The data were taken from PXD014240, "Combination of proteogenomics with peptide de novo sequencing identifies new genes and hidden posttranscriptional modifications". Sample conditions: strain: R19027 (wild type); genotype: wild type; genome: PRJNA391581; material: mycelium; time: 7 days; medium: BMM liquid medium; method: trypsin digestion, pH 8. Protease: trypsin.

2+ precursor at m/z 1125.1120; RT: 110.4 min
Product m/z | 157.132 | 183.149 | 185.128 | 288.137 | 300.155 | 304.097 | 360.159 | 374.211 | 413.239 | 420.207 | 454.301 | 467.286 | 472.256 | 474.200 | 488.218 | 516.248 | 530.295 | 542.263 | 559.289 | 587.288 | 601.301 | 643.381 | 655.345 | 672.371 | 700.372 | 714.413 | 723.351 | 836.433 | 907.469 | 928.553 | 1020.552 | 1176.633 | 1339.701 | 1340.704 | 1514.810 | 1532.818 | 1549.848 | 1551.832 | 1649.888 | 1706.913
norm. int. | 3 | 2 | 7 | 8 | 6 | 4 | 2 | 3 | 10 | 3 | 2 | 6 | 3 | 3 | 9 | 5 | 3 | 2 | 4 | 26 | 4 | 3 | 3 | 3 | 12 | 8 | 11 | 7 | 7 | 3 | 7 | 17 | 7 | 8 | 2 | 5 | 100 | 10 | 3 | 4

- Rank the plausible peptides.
  - LALDMGVPIYGVLALTTTASDK: 0.99

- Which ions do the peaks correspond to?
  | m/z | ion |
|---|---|
| 1549.848 | y15 |
| 1176.633 | y12 |
| 700.372 | b7 |
| 723.351 | y7 |
| 413.239 | b4 |
| 288.137 | internal MGV |
| 1340.704 | y13 isotope |
| 1020.552 | y10 |
| 185.128 | b2 |
| 1339.701 | y13 |
| 836.433 | y8 |
| 907.469 | y9 |
| 300.155 | internal ALD |
| 1532.818 | y15-NH3 |
| 601.301 | b6 |
| 304.097 | internal DMG |
| 643.381 | internal PIYGVL |
| 672.371 | a7 |
| 157.132 | a2 |
| 530.295 | internal PIYGV |
| 420.207 | y4 |
| 360.159 | internal LDM |

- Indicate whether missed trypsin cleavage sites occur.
  No.

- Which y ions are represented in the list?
  y4, y7, y8, y9, y10, y12, y13 and y15.